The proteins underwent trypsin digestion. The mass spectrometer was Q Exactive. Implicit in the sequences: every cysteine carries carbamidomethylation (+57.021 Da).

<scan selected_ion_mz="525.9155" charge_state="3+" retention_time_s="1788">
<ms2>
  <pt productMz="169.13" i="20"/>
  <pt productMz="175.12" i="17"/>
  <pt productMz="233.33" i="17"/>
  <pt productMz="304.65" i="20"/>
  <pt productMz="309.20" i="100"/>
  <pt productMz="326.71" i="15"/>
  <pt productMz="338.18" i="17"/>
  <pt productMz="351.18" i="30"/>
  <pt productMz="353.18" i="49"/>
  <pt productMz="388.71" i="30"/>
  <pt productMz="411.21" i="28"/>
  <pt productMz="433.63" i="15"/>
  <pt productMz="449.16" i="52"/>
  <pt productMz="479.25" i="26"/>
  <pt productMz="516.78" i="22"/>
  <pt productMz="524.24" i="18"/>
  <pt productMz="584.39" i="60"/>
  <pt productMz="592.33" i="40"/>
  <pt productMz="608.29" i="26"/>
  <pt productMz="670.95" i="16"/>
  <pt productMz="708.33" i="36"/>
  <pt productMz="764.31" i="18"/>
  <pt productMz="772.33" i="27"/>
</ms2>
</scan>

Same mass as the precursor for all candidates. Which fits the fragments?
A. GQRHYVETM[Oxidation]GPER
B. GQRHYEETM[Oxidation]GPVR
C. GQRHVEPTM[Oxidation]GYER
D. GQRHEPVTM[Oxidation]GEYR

Final answer: D, GQRHEPVTM[Oxidation]GEYR.

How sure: very high
Fragment ions:
175.12,y1
338.18,y2
524.24,y4
772.33,y6
479.25,b4
608.29,b5
304.65,b5^2+
353.18,b6^2+
708.33,y6-CH4SO